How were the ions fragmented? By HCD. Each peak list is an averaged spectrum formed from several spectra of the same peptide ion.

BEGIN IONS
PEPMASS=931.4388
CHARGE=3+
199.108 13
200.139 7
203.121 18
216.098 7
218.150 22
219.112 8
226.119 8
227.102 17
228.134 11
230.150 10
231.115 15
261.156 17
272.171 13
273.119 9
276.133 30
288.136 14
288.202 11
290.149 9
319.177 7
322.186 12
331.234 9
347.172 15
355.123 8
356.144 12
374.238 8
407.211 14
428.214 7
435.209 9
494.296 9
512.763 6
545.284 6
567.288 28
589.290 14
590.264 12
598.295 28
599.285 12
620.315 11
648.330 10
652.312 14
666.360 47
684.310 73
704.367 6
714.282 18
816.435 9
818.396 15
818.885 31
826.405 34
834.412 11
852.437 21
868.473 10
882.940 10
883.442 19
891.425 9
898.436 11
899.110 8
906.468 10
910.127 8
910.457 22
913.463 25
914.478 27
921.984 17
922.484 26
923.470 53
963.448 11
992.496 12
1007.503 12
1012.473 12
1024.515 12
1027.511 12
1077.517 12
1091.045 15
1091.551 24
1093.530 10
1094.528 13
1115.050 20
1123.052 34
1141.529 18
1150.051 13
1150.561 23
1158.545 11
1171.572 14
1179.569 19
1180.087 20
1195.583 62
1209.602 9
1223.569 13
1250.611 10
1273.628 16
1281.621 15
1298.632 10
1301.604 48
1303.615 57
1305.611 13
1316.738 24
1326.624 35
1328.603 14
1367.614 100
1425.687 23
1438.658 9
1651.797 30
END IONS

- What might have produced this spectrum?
  1. NTTHLVWATGGGMVPEEEM(ox)NQYLAK, high, 99%

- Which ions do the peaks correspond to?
  y2 +AK 218.15; y3 +L 331.23; y4 +Y 494.30; y7 +M(ox)NQ 883.44; y8 +E 1012.47; y9 +E 1141.53; y11 +PE 1367.61; y11^2+ 684.31; b2 +NT 216.10; b5 +THL 567.29; b6 +V 666.36; b7 +W 852.44; b8 +A 923.47; b9 +T 1024.52; b9^2+ 512.76; b12 +GGG 1195.58; b12^2+ 598.30; b13 +M 1326.62; b14 +V 1425.69; b16 +PE 1651.80; b16^2+ 826.41; y2-H2O 200.14; y9-CH4SO 1077.52; y11-CH4SO 1303.62; y11-CH4SO^2+ 652.31; y14-H2O^2+ 818.89; b7-H2O 834.41; b9-NH3 1007.50; b12-H2O^2+ 589.29; a13 1298.63; int(PE-CO) 199.11; int(MV-CO) 203.12; int(PE) 227.10; int(MV) 231.12; int(TGGG) 273.12; int(GMV) 288.14; int(PEE) 356.14